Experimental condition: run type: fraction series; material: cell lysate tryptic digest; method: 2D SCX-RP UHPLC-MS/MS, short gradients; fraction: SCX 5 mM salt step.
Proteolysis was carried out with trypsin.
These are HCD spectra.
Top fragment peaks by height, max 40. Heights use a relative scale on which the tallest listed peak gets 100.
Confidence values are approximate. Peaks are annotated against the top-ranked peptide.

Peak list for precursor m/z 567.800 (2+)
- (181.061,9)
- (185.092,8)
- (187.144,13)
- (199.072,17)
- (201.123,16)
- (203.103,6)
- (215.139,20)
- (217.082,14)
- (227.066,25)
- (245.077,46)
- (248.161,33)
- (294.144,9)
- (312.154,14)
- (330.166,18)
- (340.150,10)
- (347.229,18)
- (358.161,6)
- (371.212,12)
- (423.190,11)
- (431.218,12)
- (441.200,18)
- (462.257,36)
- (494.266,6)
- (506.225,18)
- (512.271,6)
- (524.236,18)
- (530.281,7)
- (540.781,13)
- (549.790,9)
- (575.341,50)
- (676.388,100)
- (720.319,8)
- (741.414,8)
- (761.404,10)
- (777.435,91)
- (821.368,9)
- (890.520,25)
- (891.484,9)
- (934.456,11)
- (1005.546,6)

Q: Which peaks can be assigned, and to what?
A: 248.161 -> y2 +TK | 347.229 -> y3 +V | 462.257 -> y4 +D | 575.341 -> y5 +L | 676.388 -> y6 +T | 777.435 -> y7 +T | 890.520 -> y8 +L | 1005.546 -> y9 +D | 245.077 -> b2 +Q[Deamidated]D | 358.161 -> b3 +L | 227.066 -> b2-18 | 340.150 -> b3-18 | 441.200 -> b4-18 | 217.082 -> a2 | 330.166 -> a3 | 185.092 -> internal TT-18 | 187.144 -> internal LT-28 | 201.123 -> internal VT | 203.103 -> internal TT | 215.139 -> internal LT

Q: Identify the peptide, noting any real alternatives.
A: {"Q[Deamidated]DLTTLDVTK": 0.99}